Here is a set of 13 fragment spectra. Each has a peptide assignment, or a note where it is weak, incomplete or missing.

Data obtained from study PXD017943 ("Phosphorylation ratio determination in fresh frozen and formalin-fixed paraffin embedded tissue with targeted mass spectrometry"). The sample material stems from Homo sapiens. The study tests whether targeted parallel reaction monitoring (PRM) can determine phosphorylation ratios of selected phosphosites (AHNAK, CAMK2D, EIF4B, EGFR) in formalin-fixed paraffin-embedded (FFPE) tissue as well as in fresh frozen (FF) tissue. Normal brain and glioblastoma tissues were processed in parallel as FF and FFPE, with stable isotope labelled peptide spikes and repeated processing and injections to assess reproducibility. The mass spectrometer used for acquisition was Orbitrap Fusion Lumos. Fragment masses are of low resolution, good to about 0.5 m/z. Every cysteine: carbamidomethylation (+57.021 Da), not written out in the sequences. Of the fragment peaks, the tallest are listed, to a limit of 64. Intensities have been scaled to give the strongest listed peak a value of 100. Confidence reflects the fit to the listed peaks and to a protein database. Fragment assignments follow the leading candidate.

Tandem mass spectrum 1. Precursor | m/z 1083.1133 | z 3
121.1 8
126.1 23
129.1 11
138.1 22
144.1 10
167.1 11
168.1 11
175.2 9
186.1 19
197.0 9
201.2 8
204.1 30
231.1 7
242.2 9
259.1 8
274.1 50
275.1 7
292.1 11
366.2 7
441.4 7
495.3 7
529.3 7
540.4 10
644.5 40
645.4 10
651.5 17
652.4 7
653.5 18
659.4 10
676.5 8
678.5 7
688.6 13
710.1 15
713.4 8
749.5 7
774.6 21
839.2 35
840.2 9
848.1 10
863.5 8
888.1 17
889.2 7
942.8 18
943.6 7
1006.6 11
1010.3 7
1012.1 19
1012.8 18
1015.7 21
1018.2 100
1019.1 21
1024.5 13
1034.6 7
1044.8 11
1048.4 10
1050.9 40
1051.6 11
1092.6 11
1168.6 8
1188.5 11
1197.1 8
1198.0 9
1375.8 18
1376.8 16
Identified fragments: none made
Likeliest peptide: not identified

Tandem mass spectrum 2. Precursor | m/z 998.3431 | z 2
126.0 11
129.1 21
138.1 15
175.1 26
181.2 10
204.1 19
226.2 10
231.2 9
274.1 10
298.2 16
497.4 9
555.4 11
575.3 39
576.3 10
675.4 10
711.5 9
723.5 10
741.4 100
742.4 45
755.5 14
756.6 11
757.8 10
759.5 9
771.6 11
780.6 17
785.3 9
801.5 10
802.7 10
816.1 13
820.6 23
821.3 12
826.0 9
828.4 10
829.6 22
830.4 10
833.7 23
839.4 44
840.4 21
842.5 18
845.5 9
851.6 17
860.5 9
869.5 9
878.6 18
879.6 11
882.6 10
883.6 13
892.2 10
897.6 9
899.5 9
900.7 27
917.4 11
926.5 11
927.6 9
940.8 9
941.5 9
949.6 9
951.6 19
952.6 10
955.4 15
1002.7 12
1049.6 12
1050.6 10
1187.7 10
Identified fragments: 175.1 y1 +R; 575.3 y5; 742.4 y6 +S(+79.97); 839.4 y7 +P; 952.6 y8 +I; 1049.6 y9 +P; 741.4 y7-H3PO4; 951.6 y9-H3PO4; 949.6 precursor-H3PO4++; 576.3 y5 iso1; 840.4 y7 iso1; 1050.6 y9 iso1
Likeliest peptide: T(+79.97)SSKES(+79.97)S(+79.97)PIPS(+79.97)PTSDR, 25%; else TSS(+79.97)KES(+79.97)S(+79.97)PIPS(+79.97)PTSDR, 15%; else TS(+79.97)SKES(+79.97)S(+79.97)PIPS(+79.97)PTSDR, 15%; else T(+79.97)SS(+79.97)KESS(+79.97)PIPS(+79.97)PTSDR, 10%

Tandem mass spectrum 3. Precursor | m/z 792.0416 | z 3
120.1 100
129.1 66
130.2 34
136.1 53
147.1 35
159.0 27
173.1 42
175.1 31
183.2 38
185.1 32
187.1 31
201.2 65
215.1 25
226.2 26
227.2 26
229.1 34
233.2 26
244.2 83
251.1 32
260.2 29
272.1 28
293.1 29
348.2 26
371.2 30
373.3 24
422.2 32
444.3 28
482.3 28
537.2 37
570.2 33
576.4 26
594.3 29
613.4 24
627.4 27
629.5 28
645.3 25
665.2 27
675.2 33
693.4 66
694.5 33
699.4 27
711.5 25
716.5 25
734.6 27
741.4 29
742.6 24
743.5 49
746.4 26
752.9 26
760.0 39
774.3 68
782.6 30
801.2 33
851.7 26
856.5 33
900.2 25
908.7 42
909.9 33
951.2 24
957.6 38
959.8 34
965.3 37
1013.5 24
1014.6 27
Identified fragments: 147.1 y1 +K; 260.2 y2 +I; 373.3 y3 +L; 444.3 y4 +A; 957.6 y17++; 201.2 b2 +EA; 348.2 b3 +F; 129.1 y1-H2O; 741.4 y7-H3PO4; 856.5 y8-H3PO4; 908.7 y17-H3PO4++; 645.3 b12-H2O++; 173.1 a2; 851.7 y16-H3PO4++ or b15++; 120.1 immonium F
Likeliest peptide: EAFLNTEDKGDSLDS(+79.97)VEALIK, 80%; else EAFLNTEDKGDS(+79.97)LDSVEALIK, 10%

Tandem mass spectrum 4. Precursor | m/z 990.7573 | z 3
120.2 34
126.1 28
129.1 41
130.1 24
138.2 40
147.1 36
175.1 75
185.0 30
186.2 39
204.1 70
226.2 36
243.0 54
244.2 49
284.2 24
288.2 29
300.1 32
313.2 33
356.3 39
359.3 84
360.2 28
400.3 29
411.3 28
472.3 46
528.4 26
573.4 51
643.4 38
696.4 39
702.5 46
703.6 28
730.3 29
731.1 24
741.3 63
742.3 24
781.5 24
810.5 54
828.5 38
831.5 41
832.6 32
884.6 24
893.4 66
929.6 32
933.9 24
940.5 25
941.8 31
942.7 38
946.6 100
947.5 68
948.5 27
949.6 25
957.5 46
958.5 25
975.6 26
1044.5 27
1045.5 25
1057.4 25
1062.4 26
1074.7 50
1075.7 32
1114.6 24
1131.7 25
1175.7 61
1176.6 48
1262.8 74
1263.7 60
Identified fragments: 175.1 y1 +R; 288.2 y2 +L; 359.3 y3 +A; 472.3 y4 +L; 573.4 y5 +T; 702.5 y6 +E; 831.5 y7 +E; 946.6 y8 +D; 1074.7 y9 +Q; 1175.7 y10 +T; 1262.8 y11 +S; 411.3 b3 +RS(+79.97)S; 741.3 b6 +SNE; 828.5 b7 +S; 975.6 b8 +F; 1062.4 b9 +S; 226.2 b2-H3PO4; 313.2 b3-H3PO4; 400.3 b4-H3PO4; 643.4 b6-H3PO4; 730.3 b7-H3PO4; 1044.5 b9-H2O; 129.1 a1; 696.4 b12++ or y12++; 781.5 b14-H2O++ or y14-H2O++; 120.2 immonium F; 360.2 y3 iso1; 742.3 b6 iso1; 947.5 y8 iso1; 1075.7 y9 iso1; 1176.6 y10 iso1; 1263.7 y11 iso1
Likeliest peptide: RS(+79.97)SSNESFSSNQSTESTQDEETLALR, 45%; else RSS(+79.97)SNESFSSNQSTESTQDEETLALR, 30%; else RSSS(+79.97)NESFSSNQSTESTQDEETLALR, 20%

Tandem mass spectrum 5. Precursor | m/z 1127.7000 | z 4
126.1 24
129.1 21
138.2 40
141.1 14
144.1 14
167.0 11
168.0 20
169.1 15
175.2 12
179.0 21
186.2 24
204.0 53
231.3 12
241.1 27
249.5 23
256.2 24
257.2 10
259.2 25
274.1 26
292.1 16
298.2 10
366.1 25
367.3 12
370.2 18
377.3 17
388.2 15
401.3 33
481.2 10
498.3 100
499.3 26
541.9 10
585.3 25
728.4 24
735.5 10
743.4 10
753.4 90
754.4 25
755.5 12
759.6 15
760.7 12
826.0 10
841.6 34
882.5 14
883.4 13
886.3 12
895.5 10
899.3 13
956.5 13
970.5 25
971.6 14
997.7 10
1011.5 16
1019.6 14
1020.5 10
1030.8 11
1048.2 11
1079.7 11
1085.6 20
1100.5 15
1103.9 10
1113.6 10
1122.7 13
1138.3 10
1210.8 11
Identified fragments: none made
Likeliest peptide: unassigned

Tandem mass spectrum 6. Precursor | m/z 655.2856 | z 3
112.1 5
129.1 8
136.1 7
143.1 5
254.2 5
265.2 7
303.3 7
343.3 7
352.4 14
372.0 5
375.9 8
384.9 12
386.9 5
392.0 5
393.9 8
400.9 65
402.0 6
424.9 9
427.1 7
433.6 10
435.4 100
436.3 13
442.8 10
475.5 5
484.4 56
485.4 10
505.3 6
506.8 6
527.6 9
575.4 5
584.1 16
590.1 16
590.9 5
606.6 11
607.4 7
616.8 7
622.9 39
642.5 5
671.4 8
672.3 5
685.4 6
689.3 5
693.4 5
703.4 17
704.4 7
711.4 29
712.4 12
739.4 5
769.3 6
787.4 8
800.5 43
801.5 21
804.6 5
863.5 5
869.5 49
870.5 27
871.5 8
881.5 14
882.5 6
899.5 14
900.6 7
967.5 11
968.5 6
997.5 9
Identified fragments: 303.3 y2 +RK; 505.3 y4 +SD; 606.6 y5 +T; 703.4 y6 +P; 352.4 y6++; 870.5 y7 +S(+79.97); 967.5 y8 +P; 484.4 y8++; 787.4 b7; 442.8 b8++ +P; 997.5 b9 +I; 685.4 y6-H2O; 386.9 y7-H3PO4++; 869.5 y8-H3PO4; 435.4 y8-H3PO4++; 689.3 b7-H3PO4; 769.3 b7-H2O; 393.9 b8-H3PO4++; 899.5 b9-H3PO4; 622.9 precursor-H3PO4+++; 704.4 y6 iso1; 871.5 y7 iso1; 900.6 b9-H3PO4 iso1; 968.5 y8 iso1
Likeliest peptide: TSSKESS(+79.97)PIPS(+79.97)PTSDRK, 50%; else TSSKES(+79.97)SPIPS(+79.97)PTSDRK, 30%; else TS(+79.97)SKESSPIPS(+79.97)PTSDRK, 5%; else T(+79.97)SSKESSPIPS(+79.97)PTSDRK, 5%

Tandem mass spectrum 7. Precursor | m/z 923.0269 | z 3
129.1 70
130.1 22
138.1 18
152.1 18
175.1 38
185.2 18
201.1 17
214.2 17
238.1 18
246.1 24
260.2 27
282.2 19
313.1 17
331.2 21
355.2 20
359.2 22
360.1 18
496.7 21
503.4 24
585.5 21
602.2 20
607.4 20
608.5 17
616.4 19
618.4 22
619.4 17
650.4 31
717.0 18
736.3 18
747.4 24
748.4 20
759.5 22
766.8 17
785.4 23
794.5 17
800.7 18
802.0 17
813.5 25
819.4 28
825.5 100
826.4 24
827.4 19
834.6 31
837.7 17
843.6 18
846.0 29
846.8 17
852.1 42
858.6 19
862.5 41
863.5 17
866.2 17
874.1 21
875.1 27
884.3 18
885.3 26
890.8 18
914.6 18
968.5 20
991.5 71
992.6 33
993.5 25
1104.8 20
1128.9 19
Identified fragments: 503.4 y4; 618.4 y5 +D; 747.4 y6 +E; 862.5 y7 +D; 991.5 y8 +E; 260.2 b3 +SDG; 359.2 b4 +V; 616.4 b6 +KE; 331.2 a4; 175.1 y1 or a2; 890.8 precursor-H3PO4+++; 863.5 y7 iso1; 992.6 y8 iso1
Likeliest peptide: SDGVKES(+79.97)S(+79.97)ES(+79.97)TNTTIEDEDTKVR, 10%; else SDGVKES(+79.97)SES(+79.97)TNTT(+79.97)IEDEDTKVR, 5%; else SDGVKES(+79.97)SES(+79.97)TNT(+79.97)TIEDEDTKVR, 5%; else SDGVKES(+79.97)SES(+79.97)T(+79.97)NTTIEDEDTKVR, 5%

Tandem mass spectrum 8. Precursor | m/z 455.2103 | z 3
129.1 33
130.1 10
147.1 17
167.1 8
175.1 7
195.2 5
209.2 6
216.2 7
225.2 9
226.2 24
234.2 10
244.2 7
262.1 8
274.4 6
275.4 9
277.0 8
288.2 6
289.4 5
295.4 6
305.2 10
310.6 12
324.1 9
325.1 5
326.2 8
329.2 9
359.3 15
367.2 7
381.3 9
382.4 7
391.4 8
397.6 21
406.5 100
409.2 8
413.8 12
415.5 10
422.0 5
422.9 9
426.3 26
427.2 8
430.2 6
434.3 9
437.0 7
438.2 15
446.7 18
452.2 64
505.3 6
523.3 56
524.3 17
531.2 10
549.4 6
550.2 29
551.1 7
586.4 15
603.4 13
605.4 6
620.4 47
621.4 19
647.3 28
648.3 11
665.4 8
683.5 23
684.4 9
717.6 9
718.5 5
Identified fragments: 175.1 y1 +R; 329.2 y3 +PG; 426.3 y4 +P; 523.3 y5 +P; 620.4 y6 +P; 717.6 y7 +P; 359.3 y7++; 225.2 b2 +HS; 550.2 b5 +S(+79.97)SA; 647.3 b6 +P; 409.2 y4-NH3; 505.3 y5-H2O; 603.4 y6-NH3; 381.3 b4-H3PO4; 452.2 b5-H3PO4; 275.4 b6-H3PO4++; 586.4 b12-H2O++; 324.1 b6++ or b7-H3PO4++; 422.9 precursor-H3PO4+++; 427.2 y4 iso1; 524.3 y5 iso1; 551.1 b5 iso1; 621.4 y6 iso1; 648.3 b6 iso1; 718.5 y7 iso1
Likeliest peptide: HSS(+79.97)SAPPPPPPGR, 40%; else HSSS(+79.97)APPPPPPGR, 35%; else HS(+79.97)SSAPPPPPPGR, 20%

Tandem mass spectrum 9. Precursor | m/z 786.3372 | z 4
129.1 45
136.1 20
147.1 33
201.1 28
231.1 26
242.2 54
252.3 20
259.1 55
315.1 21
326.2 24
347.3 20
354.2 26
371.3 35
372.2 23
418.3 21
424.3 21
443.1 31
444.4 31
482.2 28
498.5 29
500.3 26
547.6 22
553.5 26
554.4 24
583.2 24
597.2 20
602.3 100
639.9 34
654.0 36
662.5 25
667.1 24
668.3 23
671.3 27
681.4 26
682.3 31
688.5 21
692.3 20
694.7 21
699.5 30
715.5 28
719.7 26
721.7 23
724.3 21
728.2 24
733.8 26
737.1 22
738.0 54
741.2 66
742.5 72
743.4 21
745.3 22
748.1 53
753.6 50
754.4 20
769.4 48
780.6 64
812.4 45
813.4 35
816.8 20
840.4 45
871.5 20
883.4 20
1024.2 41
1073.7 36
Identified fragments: 147.1 y1 +K; 347.3 y3 +AE; 418.3 y4 +A; 602.3 y6 +PS; 769.4 y7 +S(+79.97); 840.4 y8 +A; 816.8 y17++; 1073.7 y22++; 259.1 b2 +EE; 500.3 b4 +LQ; 129.1 y1-H2O; 671.3 y7-H3PO4; 354.2 b3-H2O; 482.2 b4-H2O; 724.3 b7-H2O; 883.4 b9-NH3; 231.1 a2; 692.3 y21+++ or b14++; 742.5 b7 or y8-H3PO4
Likeliest peptide: EELQANGSAPAADKEEPAAAGS(+79.97)GAAS(+79.97)PSAAEK, 85%; else EELQANGSAPAADKEEPAAAGS(+79.97)GAASPS(+79.97)AAEK, 10%

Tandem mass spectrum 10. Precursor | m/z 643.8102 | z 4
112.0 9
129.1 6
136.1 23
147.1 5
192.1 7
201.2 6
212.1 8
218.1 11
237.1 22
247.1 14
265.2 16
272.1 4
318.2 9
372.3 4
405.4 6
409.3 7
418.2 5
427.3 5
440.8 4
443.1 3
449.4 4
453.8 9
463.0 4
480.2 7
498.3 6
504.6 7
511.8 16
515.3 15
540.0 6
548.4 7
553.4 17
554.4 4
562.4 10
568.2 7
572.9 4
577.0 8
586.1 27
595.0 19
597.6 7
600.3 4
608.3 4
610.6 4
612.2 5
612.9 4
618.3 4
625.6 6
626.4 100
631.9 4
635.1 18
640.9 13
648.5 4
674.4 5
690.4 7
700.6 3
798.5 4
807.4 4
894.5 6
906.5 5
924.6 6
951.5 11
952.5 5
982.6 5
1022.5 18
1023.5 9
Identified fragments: none made
Likeliest peptide: not identified

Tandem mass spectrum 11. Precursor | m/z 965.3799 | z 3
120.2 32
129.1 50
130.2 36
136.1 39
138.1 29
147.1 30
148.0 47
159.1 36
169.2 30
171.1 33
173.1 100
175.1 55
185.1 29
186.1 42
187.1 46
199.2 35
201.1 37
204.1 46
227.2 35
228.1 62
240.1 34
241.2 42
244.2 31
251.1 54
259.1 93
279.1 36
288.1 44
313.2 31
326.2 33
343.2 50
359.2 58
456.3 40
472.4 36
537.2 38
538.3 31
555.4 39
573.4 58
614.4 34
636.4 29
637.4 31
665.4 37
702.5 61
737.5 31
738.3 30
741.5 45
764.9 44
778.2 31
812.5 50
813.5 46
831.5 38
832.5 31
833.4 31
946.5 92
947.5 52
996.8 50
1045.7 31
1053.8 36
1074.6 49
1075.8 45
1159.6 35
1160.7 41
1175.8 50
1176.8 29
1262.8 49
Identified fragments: none made
Likeliest peptide: unidentified

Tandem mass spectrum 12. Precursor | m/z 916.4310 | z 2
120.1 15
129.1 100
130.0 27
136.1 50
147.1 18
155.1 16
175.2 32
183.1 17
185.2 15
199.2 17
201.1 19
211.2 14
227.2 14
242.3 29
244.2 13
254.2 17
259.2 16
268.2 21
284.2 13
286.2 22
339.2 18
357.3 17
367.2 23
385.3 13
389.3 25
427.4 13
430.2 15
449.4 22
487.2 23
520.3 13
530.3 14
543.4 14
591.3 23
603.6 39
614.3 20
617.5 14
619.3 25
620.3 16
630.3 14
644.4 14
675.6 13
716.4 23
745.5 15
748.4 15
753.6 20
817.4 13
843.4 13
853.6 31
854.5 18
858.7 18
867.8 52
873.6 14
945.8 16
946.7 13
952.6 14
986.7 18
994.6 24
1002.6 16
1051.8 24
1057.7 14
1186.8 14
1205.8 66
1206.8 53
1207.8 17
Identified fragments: 147.1 y1 +K; 286.2 b3 +EVG; 385.3 b4 +V; 748.4 b7 +YEA; 129.1 y1-H2O; 242.3 y2-H2O; 630.3 y5-H3PO4; 873.6 y7-H3PO4; 1057.7 y9-H3PO4; 675.6 y11-H3PO4++; 753.6 y13-H3PO4++; 211.2 b2-H2O; 268.2 b3-H2O; 367.2 b4-H2O; 530.3 b5-H2O; 201.1 a2; 357.3 a4; 520.3 a5; 843.4 y6 or b8-H2O; 867.8 precursor-H3PO4++; 136.1 immonium Y
Likeliest peptide: EVGVYEALKDDS(+79.97)WLK, 99%

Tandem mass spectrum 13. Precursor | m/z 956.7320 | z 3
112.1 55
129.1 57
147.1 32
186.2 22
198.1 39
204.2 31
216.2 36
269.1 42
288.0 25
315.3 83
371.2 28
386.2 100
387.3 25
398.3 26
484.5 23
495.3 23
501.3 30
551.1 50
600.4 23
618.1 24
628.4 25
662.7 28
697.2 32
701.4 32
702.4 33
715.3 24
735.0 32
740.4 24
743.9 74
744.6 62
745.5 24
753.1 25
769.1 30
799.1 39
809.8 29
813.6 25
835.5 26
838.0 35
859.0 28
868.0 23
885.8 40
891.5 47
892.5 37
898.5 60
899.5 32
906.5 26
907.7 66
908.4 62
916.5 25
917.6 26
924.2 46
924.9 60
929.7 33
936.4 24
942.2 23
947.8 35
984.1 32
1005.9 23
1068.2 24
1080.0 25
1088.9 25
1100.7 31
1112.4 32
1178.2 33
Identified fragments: 147.1 y1 +K; 315.3 y3 +PA; 386.2 y4 +A; 501.3 y5 +D; 701.4 y7 +AE; 916.5 y9 +SK; 1100.7 y11 +PS; 551.1 y11++; 1112.4 y21++; 129.1 b2 +AG; 216.2 b3 +S; 744.6 b15++; 984.1 y19-H3PO4++; 1178.2 y23-H3PO4++; 198.1 b3-H2O; 628.4 b7-H2O; 715.3 b8-H2O; 924.2 precursor-H3PO4+++; 387.3 y4 iso1
Likeliest peptide: AGSAETESATKAS(+79.97)TDNS(+79.97)PSSKAEDAPAK, 15%; else AGSAETESAT(+79.97)KASTDNS(+79.97)PSSKAEDAPAK, 15%; else AGSAETES(+79.97)ATKASTDNS(+79.97)PSSKAEDAPAK, 10%; else AGSAET(+79.97)ESATKASTDNS(+79.97)PSSKAEDAPAK, 10%